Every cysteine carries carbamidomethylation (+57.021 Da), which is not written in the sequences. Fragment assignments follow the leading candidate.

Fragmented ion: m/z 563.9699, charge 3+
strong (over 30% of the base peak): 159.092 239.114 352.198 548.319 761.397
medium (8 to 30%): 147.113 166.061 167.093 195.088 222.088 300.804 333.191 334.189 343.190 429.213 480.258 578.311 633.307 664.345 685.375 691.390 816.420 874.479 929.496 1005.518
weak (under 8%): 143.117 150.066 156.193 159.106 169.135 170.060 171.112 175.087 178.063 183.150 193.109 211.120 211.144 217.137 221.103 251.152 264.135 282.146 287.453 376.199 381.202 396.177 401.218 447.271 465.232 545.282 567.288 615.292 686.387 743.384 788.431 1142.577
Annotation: 761.397 y6, 239.114 b2, 159.092 immonium W, 352.198 b3, 548.319 b5, 343.190 b6^2, 664.345 y5, 147.113 y1, 333.191 y2, 929.496 b8, 578.311 int PVHML, 874.479 y7, 685.375 b6, 1005.518 y8, 480.258 y3, 334.189 b3-18, 429.213 int PPSF, 816.420 b7, 211.120 a2, 264.135 int PPS-18, 743.384 y6-18, 282.146 int PPS, 211.144 int LP, 183.150 int LP-28, 615.292 int PPSFW, 447.271 int HLPV, 1142.577 y9, 381.202 y6^2, 221.103 b2-18, 251.152 int HL, 567.288 y4
Potential peptides:
1) THLPVHMLPPSFWK 0.99
Formula: C82H120N20O17S; Calculated monoisotopic mass: 1688.8861 Da; Precursor mass error: +1.0 ppm; Share of listed intensity explained: 75%; Cleavages seen: 11 of 13; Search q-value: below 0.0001; Measured neutral mass: 1688.888 Da; Residues whose order the peaks leave open: T1-H2, P4-V5

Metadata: The specimen is from Rattus norvegicus. Experimental condition: strain: Sprague-Dawley; material: liver; treatment: none (standard diet alone); dose: 0 mg/kg body weight; medium: standard diet; time: 12 weeks. The protease here was trypsin. Instrument: Q Exactive (fragmentation by HCD).